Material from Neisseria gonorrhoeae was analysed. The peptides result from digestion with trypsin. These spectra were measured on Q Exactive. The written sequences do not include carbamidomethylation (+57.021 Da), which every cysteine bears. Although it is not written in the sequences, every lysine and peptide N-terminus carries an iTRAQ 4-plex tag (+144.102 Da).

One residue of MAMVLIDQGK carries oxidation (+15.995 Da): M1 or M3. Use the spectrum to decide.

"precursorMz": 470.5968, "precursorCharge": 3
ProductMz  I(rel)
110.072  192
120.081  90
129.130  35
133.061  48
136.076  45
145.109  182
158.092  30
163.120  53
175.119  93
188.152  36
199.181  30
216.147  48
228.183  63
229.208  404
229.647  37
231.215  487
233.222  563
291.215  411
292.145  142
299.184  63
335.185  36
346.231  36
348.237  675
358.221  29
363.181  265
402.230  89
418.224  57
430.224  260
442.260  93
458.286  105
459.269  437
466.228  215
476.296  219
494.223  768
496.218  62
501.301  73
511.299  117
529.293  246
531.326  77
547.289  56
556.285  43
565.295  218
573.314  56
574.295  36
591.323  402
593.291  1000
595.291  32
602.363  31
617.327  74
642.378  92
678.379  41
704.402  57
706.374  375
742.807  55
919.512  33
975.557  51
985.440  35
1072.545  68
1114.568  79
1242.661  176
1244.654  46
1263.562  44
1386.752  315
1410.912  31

The modified site is M1, giving M[+15.9949]AMVLIDQGK. For b1 at 292.145 and b2 at 363.181, M1 gives a match and placement on M3 gives none.

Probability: 0.99
Fragment annotation:
145.109: tag ion
291.215: y1
292.145: b1
299.184: b2-CH4SO
335.185: a2
348.237: y2
363.181: b2
430.224: b3-CH4SO
458.286: y3-H2O
459.269: y3-NH3
466.228: a3
476.296: y3
494.223: b3
529.293: b4-CH4SO
565.295: a4
573.314: y4-H2O
574.295: y4-NH3
591.323: y4
593.291: b4
642.378: b5-CH4SO
678.379: a5
704.402: y5
706.374: b5